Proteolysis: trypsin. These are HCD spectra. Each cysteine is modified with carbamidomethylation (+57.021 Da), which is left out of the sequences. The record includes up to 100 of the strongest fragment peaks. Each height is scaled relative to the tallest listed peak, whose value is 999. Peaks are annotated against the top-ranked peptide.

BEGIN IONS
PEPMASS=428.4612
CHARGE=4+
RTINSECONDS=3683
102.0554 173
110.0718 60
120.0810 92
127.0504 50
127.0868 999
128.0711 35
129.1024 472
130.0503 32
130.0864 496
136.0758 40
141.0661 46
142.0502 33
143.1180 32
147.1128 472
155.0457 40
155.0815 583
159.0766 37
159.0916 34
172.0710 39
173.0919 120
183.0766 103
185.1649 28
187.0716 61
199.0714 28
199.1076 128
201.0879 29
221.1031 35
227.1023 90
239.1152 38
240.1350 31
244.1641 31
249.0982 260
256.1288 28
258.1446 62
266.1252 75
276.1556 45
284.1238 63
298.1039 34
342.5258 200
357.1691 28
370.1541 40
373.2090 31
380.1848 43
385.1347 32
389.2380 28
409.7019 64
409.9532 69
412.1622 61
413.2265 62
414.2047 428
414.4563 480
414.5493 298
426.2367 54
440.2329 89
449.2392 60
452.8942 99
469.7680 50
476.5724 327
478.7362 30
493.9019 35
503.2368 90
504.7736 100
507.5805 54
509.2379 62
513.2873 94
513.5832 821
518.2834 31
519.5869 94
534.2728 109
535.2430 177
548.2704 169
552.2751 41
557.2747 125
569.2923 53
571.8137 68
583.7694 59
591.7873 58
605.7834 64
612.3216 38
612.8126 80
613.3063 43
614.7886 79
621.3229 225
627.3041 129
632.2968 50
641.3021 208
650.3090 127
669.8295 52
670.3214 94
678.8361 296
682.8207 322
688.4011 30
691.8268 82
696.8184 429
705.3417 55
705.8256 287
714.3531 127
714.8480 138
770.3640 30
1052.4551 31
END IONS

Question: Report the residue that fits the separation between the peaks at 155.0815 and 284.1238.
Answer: The gap amounts to 129.0423; the matching residue is glutamate (E) at residue mass 129.0426.

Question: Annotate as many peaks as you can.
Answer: 102.06 imm E, 127.09 a2, 129.10 y1-H2O, 130.09 y1-NH3, 147.11 y1, 155.08 b2, 159.09 imm W, 256.13 a3, 258.14 y2-H2O, 276.16 y2, 284.12 b3, 342.53 y8^3, 373.21 y3, 414.20 y14^4, 414.46 y14^4+i, 414.55 y10^3, 452.89 y11^3, 476.57 y12^3, 504.77 y8-NH3^2, 513.29 y8^2, 519.59 y13^3, 569.29 y9-NH3^2, 583.77 b10-H2O^2, 612.32 y10-H2O^2, 612.81 y10-NH3^2, 621.32 y10^2, 669.83 y11-H2O^2, 670.32 y11-NH3^2, 678.84 y11^2, 714.35 y12^2, 770.36 y13-NH3^2

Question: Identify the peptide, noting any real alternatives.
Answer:
* GPEADSEWRRGPPEK [very high, 99%]